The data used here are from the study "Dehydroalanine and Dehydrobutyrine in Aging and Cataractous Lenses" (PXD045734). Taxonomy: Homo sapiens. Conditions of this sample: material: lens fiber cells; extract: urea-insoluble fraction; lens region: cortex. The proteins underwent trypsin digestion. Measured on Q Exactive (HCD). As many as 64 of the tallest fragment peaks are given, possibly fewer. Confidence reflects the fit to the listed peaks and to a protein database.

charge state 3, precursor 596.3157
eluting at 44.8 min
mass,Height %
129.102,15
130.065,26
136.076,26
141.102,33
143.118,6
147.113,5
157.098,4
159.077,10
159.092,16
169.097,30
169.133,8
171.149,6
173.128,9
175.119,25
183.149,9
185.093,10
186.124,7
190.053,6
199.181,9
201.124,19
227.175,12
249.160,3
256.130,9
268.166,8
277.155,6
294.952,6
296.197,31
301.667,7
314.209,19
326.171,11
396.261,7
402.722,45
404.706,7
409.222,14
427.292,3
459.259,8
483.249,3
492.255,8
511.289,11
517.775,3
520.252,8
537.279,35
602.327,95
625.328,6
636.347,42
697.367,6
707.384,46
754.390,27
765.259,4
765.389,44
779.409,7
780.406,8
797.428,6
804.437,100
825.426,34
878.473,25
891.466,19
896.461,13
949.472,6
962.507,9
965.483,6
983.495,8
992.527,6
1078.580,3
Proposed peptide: K[Carbamidomethyl]PIDWGAASPAVQSFR, 0.55; [Carbamidomethyl]-KPIDWGAASPAVQSFR, 0.30; something else, 0.15
Protein match: Gamma-crystallin S (CRYGS, P22914)
Position in protein: 159-174
Measured neutral mass: 1785.925 Da
Fragment ions (best match): {"175.119": "y1", "409.222": "y3", "537.279": "y4", "636.347": "y5", "707.384": "y6", "804.437": "y7", "402.722": "y7^2", "891.466": "y8", "962.507": "y9", "396.261": "b3", "511.289": "b4", "697.367": "b5", "754.390": "b6", "825.426": "b7", "896.461": "b8", "983.495": "b9", "492.255": "b9^2", "520.252": "y4-NH3", "404.706": "b7-NH3^2", "965.483": "b9-H2O", "483.249": "b9-H2O^2", "797.428": "a7", "141.102": "int. PA-CO", "157.098": "int. SP-CO", "159.077": "int. AS", "169.097": "int. PA", "185.093": "int. SP", "256.130": "int. ASP", "268.166": "int. PAV", "326.171": "int. PID", "159.092": "imm W"}